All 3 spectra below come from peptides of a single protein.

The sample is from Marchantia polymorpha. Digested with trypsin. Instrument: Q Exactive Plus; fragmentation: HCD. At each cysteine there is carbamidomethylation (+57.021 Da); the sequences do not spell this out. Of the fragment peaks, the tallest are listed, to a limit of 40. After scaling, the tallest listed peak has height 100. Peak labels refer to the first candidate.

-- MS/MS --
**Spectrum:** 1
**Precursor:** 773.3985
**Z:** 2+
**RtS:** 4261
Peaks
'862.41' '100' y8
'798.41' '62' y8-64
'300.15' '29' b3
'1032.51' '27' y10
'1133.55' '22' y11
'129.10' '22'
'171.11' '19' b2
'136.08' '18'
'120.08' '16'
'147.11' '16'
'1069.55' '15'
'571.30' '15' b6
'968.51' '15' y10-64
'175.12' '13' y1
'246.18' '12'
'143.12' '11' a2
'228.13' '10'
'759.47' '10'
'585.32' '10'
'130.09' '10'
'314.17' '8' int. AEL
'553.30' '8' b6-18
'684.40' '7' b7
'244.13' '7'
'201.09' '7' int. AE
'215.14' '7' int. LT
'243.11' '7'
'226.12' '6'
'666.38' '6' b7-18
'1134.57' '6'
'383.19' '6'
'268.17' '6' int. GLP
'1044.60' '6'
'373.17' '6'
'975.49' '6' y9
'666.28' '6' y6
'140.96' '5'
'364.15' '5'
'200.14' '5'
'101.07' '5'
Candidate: VAELTGLPVSEAM(+15.99)GR [firm]

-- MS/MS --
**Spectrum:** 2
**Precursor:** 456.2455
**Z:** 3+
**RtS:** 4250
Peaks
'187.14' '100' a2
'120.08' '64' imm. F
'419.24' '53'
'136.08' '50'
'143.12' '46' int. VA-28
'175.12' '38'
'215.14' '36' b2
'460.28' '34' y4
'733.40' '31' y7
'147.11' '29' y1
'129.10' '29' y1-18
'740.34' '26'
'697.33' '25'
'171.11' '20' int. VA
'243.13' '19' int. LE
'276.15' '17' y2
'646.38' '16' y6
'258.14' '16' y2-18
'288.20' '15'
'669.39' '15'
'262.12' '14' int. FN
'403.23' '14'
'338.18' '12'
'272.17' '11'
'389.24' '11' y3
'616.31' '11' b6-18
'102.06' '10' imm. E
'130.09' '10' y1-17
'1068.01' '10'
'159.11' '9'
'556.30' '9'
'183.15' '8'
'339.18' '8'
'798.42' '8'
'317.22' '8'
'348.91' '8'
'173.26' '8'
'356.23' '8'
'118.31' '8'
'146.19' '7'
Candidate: TLFNSASSVALEK [firm]

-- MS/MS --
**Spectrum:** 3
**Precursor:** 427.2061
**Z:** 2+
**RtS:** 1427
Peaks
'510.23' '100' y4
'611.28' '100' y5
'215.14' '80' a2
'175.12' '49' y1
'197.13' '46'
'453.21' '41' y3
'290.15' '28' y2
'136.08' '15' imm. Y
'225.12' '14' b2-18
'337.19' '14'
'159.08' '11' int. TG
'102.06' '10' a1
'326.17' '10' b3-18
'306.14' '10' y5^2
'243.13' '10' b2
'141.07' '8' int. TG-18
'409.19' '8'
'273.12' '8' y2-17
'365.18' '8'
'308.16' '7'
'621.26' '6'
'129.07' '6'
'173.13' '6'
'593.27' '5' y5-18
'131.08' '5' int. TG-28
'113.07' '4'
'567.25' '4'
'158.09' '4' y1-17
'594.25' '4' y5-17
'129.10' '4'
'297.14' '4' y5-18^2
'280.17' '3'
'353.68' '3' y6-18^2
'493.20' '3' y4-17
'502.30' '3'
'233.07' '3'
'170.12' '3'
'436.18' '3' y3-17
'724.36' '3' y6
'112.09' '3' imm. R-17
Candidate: ELTGYDR [firm]

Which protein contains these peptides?
Phytochrome (AXG93_4343s1370, A0A176VU89).

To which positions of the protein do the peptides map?
TLFNSASSVALEK (130-142), ELTGYDR (231-237), VAELTGLPVSEAMGR (644-658).

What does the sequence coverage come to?
Sequence coverage: 35/1126 residues, 3%.